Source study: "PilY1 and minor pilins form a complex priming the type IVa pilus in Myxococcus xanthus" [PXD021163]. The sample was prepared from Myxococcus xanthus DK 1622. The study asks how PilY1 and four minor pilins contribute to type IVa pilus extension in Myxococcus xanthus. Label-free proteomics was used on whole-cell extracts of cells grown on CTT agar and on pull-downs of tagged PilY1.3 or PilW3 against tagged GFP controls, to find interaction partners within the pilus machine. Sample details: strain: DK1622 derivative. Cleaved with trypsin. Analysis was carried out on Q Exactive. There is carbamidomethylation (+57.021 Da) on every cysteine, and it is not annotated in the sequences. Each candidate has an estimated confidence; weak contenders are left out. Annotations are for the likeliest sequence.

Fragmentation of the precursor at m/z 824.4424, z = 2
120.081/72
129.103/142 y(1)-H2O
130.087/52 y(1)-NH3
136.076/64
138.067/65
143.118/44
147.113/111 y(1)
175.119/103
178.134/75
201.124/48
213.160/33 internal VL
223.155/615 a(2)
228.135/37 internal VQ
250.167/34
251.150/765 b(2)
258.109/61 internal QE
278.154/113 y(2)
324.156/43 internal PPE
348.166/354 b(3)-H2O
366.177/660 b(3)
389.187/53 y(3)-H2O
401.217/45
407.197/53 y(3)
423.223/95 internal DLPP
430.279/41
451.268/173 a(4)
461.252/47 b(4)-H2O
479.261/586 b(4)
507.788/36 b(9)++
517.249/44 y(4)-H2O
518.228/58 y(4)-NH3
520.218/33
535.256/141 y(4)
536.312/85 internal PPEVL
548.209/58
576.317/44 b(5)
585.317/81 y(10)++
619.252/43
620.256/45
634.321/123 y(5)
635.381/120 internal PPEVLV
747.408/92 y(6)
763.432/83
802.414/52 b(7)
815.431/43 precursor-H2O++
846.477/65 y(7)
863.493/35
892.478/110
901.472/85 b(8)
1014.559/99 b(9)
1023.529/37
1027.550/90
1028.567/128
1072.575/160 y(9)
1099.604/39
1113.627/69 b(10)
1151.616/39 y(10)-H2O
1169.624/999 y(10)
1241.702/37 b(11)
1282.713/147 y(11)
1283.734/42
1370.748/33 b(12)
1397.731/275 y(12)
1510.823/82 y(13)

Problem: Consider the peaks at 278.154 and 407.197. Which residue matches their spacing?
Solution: Subtraction gives 129.043, which matches the residue mass of glutamate (E) (129.043).

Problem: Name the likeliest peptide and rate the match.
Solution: HLDLPPEVLVQEMK
Confidence: 0.99

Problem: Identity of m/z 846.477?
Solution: m/z 846.477: y(7), the last 7 residues (VLVQEMK), charge 1+.